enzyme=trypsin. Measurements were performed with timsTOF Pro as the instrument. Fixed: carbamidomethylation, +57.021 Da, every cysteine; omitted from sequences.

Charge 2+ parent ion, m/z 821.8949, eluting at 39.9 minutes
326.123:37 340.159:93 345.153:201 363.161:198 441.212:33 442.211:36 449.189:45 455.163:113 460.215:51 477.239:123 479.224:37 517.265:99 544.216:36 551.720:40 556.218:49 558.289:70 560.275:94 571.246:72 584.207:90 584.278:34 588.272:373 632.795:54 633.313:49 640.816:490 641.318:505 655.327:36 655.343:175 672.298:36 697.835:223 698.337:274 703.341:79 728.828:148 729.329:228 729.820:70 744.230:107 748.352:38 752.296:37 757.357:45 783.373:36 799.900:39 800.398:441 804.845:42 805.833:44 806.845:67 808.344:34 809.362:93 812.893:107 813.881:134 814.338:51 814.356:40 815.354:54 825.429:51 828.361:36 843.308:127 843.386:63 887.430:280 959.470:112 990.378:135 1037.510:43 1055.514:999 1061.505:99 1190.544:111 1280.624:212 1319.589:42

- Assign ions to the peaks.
  517.265 -> y(4), 703.341 -> y(5), 800.398 -> y(6), 887.430 -> y(7), 1055.514 -> y(9), 1280.624 -> y(11), 640.816 -> y(11)(2+), 697.835 -> y(12)(2+), 748.352 -> y(13)(2+), 363.161 -> b(3), 460.215 -> b(4), 588.272 -> b(5), 843.386 -> b(8), 783.373 -> y(6)-17, 1037.510 -> y(9)-18, 345.153 -> b(3)-18, 442.211 -> b(4)-18, 571.246 -> b(5)-17, 560.275 -> a(5), 812.893 -> precursor-18(2+), 340.159 -> internal NPQ, 641.318 -> y(11)(2+) M+1, 698.337 -> y(12)(2+) M+1

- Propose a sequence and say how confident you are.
  FTNPQPASPWDNLR, 0.99